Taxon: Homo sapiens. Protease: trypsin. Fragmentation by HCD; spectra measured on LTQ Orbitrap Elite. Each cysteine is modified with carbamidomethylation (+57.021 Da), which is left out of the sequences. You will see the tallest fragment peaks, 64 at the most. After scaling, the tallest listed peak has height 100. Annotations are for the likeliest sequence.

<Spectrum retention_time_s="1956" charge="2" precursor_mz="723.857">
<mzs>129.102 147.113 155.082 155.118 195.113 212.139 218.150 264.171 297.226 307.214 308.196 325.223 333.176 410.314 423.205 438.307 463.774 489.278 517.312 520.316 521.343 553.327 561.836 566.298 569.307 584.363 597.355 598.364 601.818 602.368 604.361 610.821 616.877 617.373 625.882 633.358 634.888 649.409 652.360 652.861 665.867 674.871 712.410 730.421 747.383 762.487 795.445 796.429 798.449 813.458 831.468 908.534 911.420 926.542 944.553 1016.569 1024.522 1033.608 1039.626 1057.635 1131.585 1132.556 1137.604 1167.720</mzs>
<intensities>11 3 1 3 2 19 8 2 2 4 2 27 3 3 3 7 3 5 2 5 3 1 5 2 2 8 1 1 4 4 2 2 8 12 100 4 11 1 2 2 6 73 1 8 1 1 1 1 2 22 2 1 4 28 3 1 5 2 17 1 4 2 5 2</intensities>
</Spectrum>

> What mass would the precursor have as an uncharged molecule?
It comes to 1445.699 Da, via (m/z − 1.00728) × 2.

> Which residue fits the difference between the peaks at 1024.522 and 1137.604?
Gap: 113.082 | Match: leucine or isoleucine (L/I) | Residue mass: 113.084

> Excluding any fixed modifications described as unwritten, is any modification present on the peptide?
Yes, this peptide has phosphorylation on T1 and phosphorylation on T5.

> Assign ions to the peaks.
147.113 y1 +K; 218.150 y2 +A; 333.176 y3 +D; 489.278 y4 +R; 602.368 y5 +L; 730.421 y6 +Q; 1024.522 y8 +IT[Phospho]; 1137.604 y9 +L; 569.307 y9²⁺; 633.358 y10²⁺ +K; 423.205 b3 +T[Phospho]KL; 129.102 y1-H2O; 712.410 y6-H2O; 813.458 y7-H3PO4; 926.542 y8-H3PO4; 463.774 y8-H3PO4²⁺; 1039.626 y9-H3PO4; 520.316 y9-H3PO4²⁺; 1167.720 y10-H3PO4; 212.139 b2-H3PO4; 325.223 b3-H3PO4; 438.307 b4-H3PO4; 747.383 b6-H3PO4; 1016.569 b8-H3PO4; 1131.585 b9-H3PO4; 566.298 b9-H3PO4²⁺; 601.818 b10-H3PO4²⁺; 674.871 precursor-H3PO4²⁺

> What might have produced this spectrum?
T[Phospho]KLIT[Phospho]QLRDAK
Est. probability: 99%

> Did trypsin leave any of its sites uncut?
2; cleavage was missed after K2 and R8.

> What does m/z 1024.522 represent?
The annotation at m/z 1024.522 is y8, which stands for the last 8 residues (ITQLRDAK), charge 1+.

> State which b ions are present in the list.
b3.